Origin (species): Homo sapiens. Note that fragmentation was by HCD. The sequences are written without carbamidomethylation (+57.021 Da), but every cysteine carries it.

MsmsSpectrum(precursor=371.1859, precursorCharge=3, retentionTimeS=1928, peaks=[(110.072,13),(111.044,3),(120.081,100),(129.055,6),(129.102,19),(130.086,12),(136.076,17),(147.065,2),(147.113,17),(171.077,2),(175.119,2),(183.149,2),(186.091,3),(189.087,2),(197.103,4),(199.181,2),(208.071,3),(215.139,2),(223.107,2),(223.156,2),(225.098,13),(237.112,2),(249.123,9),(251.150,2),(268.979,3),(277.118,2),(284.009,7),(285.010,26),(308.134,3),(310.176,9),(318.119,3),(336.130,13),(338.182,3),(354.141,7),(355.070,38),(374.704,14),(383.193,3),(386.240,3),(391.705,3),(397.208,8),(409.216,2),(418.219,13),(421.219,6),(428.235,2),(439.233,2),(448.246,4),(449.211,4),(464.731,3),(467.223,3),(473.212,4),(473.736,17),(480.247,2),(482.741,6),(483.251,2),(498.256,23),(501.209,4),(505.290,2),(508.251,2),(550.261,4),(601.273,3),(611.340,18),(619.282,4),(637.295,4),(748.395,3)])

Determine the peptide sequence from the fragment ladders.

Since the precursor at m/z 371.1859 has charge 3+, its neutral mass is 1110.536 Da.

In the y series, reading runs from the C-terminus and begins at water plus a proton (19.018):
y1 147.113: +128.095 = K
y2 310.176: +163.063 = Y
y3 397.208: +87.032 = S
y4 498.256: +101.048 = T
y5 611.340: +113.084 = L/I
y6 748.395: +137.055 = H
From the final y ion to the full peptide (MH+): 363.15 = a gap that this step does not resolve

b series read N-terminus first; origin at a proton (1.007):
b2 277.118: +276.111 = a mass that would fit E + F
b4 501.209: +224.091 = a mass that would fit H + S

Across the two ladders, b 277.118 to the complement of y 748.395: 87.04 = S

Sequence with mass gaps: <276.111>SHLTSYK. Leu and Ile weigh the same, so both are written L.

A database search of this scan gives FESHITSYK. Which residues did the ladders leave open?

- FE: calculated 276.111, observed 276.111
The peptide's calculated mass is 1110.535 Da.

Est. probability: 99%
Peak assignments: 110.072: imm. H; 120.081: imm. F; 129.102: y(1)-H2O; 130.086: y(1)-NH3; 136.076: imm. Y; 147.113: y(1); 171.077: internal TS-H2O; 189.087: internal TS; 197.103: internal SH-CO; 215.139: internal IT; 223.156: internal HI-CO; 225.098: internal SH; 249.123: a(2); 251.150: internal HI; 277.118: b(2); 310.176: y(2); 336.130: internal ESH-H2O; 338.182: internal SHI; 354.141: internal ESH; 374.704: y(6)++; 397.208: y(3); 409.216: y(7)-H2O++; 418.219: y(7)++; 439.233: internal SHIT; 467.223: internal ESHI; 473.212: a(4); 473.736: y(8)-H2O++; 480.247: y(4)-H2O; 482.741: y(8)++; 498.256: y(4); 501.209: b(4); 611.340: y(5); 748.395: y(6)